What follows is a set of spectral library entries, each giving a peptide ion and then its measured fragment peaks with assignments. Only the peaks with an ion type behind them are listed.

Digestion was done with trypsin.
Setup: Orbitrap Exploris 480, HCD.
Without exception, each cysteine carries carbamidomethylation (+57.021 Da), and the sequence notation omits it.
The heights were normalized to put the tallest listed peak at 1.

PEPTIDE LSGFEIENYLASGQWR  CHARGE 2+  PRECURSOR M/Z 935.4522
120.08, int 0.28 <imm. F>
136.08, int 0.19 <imm. Y>
175.12, int 0.31 <y1>
201.12, int 0.51 <b2>
421.17, int 0.24 <int. SGFE>
534.26, int 0.31 <b5>
546.28, int 0.29 <y4>
633.31, int 0.52 <y5>
704.35, int 0.79 <y6>
817.43, int 0.59 <y7>
980.49, int 0.36 <y8>
1094.53, int 0.63 <y9>
1223.58, int 1.00 <y10>
1336.66, int 0.53 <y11>
1465.70, int 0.29 <y12>
ID confidence: 0.90

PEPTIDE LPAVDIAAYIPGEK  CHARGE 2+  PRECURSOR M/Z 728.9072
129.10, int 0.04 <y1-H2O>
130.09, int 0.02 <y1-NH3>
136.08, int 0.04 <imm. Y>
141.10, int 0.08 <int. PA-CO>
147.11, int 0.06 <y1>
155.08, int 0.02 <int. PG>
169.10, int 0.23 <int. PA>
183.15, int 0.17 <a2>
211.14, int 0.24 <b2>
268.17, int 0.20 <int. PAV>
276.16, int 0.03 <y2>
282.18, int 0.29 <b3>
284.12, int 0.07 <int. PGE>
286.14, int 0.03 <int. AVD>
333.18, int 0.05 <y3>
353.26, int 0.14 <a4>
371.19, int 0.04 <int. DIAA>
381.25, int 0.12 <b4>
383.19, int 0.23 <int. PAVD>
397.21, int 0.03 <int. IPGE>
412.22, int 0.04 <y4-H2O>
419.23, int 0.03 <int. IAAY>
430.23, int 1.00 <y4>
468.28, int 0.04 <a5>
478.26, int 0.02 <b5-H2O>
496.28, int 0.24 <b5>
543.31, int 0.11 <y5>
567.31, int 0.07 <int. PAVDIA>
581.37, int 0.06 <a6>
609.36, int 0.06 <b6>
672.36, int 0.14 <y13^2>
680.40, int 0.03 <b7>
706.38, int 0.11 <y6>
751.44, int 0.05 <b8>
777.41, int 0.21 <y7>
848.45, int 0.42 <y8>
886.51, int 0.02 <a9>
914.50, int 0.11 <b9>
961.53, int 0.15 <y9>
1027.58, int 0.04 <b10>
1076.56, int 0.39 <y10>
1175.63, int 0.19 <y11>
1246.67, int 0.22 <y12>
1343.72, int 0.04 <y13>
ID confidence: 0.99